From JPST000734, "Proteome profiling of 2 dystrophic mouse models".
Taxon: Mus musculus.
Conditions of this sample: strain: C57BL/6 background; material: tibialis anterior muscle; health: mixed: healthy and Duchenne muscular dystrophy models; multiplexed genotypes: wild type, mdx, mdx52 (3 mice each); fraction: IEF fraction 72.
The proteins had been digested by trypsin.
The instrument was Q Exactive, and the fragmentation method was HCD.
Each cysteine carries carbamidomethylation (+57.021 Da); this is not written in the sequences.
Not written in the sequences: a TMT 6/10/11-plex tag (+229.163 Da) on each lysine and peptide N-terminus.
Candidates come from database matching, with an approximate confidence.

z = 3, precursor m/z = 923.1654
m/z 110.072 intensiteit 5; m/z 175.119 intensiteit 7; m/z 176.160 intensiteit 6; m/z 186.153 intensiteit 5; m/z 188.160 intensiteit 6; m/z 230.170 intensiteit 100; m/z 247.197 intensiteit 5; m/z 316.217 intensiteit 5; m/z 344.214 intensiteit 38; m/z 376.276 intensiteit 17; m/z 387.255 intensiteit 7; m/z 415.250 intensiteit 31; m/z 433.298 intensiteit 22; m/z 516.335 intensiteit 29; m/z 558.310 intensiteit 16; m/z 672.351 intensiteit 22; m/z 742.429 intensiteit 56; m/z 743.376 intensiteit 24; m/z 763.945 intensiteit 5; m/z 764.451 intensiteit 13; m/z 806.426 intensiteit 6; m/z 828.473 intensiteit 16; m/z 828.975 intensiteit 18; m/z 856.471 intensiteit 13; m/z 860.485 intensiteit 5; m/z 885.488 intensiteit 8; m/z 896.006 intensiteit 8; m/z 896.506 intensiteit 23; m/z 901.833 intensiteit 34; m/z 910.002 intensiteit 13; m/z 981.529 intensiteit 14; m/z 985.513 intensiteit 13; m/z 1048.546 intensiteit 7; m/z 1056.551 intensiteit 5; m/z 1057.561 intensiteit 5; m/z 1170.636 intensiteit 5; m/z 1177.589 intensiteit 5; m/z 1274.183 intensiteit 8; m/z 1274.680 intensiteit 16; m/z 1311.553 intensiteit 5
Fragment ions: 376.276: y1 | 433.298: y2 | 806.426: y5 | 344.214: b1 | 415.250: b2 | 558.310: b3 | 672.351: b4 | 856.471: b6 | 985.513: b7 | 1056.551: b8 | 763.945: b10^2 | 828.473: b11^2 | 910.002: b12^2 | 981.529: b13^2 | 516.335: y3-64 | 742.429: y5-64 | 885.488: y6-64 | 1048.546: y7-64 | 1177.589: y8-64 | 316.217: a1 | 387.255: a2 | 901.833: precursor-64^3 | 230.170: intact tag | 828.975: b11^2 13C | 1057.561: b8 13C
Putative peptide: NAE[Methyl]NAIEALKEYE[Methyl]PEM[Oxidation]GK
Certainty: 75%
Alternative assignments: NAE[Methyl]NAIEALKEYE[Methyl]P[Oxidation]EMGK (prob. 10%)
These differ only in where the modification sits.